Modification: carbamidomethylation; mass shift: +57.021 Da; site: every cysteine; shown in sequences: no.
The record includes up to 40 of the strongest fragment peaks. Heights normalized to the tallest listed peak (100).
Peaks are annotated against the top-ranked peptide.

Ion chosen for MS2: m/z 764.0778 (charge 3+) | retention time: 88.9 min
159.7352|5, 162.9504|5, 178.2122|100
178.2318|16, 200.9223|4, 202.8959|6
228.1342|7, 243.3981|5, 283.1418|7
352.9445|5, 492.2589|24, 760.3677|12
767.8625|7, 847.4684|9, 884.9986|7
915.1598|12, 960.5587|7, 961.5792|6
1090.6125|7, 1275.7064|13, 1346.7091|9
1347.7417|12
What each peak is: 492.2589 is y4; 847.4684 is y6 +K[GG]I; 960.5587 is y7 +L; 1275.7064 is y10 +SVE; 228.1342 is b3 +GAV; 884.9986 is y16-H2O++
Candidates, best first:
* GAVFEGLGNVASVELK[GG]IPGYR (high, 90%)
PTMs: a diglycine remnant of ubiquitin on K16 | Elemental formula: C103H164N28O31 | Error: -0.1 ppm | Share of listed intensity explained: 23% | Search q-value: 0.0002 | Protein: Protein Njmu-R1 (C17orf75, Q9HAS0) | Position in protein: 101-121 | Taxon: Homo sapiens | Observed mass: 2289.212 Da

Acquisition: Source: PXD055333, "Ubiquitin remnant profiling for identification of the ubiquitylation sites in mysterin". Origin (species): Homo sapiens. Recorded for this sample: strain: HEK293T; material: cells; genotype: mysterin wild type overexpression; extract: K-ε-GG ubiquitin remnant peptide enrichment. enzyme=trypsin. Instrument used: Orbitrap Fusion Lumos. Fragmentation used: HCD.